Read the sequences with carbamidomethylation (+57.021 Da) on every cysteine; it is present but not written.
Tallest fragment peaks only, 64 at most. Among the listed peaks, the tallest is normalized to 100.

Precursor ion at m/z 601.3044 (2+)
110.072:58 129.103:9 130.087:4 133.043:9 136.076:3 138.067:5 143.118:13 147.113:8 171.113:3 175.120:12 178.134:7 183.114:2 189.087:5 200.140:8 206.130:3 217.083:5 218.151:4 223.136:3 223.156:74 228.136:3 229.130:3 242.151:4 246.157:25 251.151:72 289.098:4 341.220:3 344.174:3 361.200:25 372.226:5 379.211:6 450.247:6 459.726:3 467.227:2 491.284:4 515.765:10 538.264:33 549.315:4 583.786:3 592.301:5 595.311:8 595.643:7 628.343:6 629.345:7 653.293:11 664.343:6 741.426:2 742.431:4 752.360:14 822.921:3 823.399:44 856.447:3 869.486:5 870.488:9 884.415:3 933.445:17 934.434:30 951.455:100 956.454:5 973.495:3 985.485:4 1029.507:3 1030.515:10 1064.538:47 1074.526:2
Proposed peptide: HLQAVDYEAR
Probability correct: 99%
Molecular formula: C52H80N16O17
Precursor mass error: +4.6 ppm
Matched intensity: 77%
Backbone bonds with an ion: 8 of 9
From protein: Synaptic vesicle glycoprotein 2A (SV2A, A0A6J2E274)
Position in protein: 474-483
Species: Zalophus californianus
Measured neutral mass: 1200.594 Da
Explained peaks: y1 (175.120) | y2 (246.157) | y4 (538.264) | y5 (653.293) | y6 (752.360) | y7 (823.399) | y8 (951.455) | y9 (1064.538) | b2 (251.151) | b3 (379.211) | b4 (450.247) | b5 (549.315) | b6 (664.343) | b8 (956.454) | y2-NH3 (229.130) | y8-H2O (933.445) | y8-NH3 (934.434) | y8-H2O^2 (467.227) | b3-H2O (361.200) | a2 (223.156) | p-H2O^2 (592.301) | internal-AV-CO (143.118) | internal-AV (171.113) | internal-LQ (242.151) | immonium H (110.072) | immonium Y (136.076)

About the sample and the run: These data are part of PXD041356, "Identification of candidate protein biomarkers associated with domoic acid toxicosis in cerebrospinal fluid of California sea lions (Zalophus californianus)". Sampled organism(s): Zalophus californianus. Experimental condition: material: cerebrospinal fluid; setting: stranded animals in rehabilitation, collected post-mortem. The proteins underwent trypsin digestion. The instrument was Orbitrap Fusion Lumos.